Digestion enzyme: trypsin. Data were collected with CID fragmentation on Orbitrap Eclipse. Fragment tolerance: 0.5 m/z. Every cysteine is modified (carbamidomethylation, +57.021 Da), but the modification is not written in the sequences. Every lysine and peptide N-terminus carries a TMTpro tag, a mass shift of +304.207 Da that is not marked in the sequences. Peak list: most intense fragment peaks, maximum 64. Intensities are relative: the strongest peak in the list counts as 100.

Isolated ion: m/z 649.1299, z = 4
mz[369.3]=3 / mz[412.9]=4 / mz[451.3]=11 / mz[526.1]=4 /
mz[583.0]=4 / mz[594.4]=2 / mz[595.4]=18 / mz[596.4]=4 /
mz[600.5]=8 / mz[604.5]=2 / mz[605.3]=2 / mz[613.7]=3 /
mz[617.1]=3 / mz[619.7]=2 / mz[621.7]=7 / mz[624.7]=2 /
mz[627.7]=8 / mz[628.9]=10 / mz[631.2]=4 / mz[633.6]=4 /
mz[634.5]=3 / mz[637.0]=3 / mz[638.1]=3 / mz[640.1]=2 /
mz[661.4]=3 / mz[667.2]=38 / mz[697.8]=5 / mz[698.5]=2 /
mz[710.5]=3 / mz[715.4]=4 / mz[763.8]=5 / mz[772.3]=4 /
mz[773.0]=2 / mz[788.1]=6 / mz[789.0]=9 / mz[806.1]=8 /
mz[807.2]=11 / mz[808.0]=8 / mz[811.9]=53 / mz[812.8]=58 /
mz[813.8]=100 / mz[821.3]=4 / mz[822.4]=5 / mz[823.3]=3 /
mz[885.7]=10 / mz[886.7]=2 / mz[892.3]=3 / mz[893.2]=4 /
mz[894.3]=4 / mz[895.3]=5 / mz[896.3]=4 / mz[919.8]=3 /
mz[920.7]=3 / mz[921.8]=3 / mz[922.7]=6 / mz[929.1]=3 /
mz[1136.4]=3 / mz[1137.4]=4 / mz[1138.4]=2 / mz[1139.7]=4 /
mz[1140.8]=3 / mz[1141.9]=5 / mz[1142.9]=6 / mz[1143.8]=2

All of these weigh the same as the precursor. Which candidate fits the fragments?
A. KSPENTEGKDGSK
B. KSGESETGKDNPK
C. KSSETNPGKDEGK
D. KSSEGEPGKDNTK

A = KSPENTEGKDGSK. How many b and y ions does each candidate match? 19 for A, 10 for B, 11 for C and 9 for D.

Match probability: 99%
Fragment ions: 667.2 -> b10³⁺ | 595.4 -> y3 | 451.3 -> y1 | 628.9 -> b9³⁺ | 885.7 -> y11²⁺ | 600.5 -> y6²⁺ | 596.4 -> y3 13C | 710.5 -> y4 | 929.1 -> y12²⁺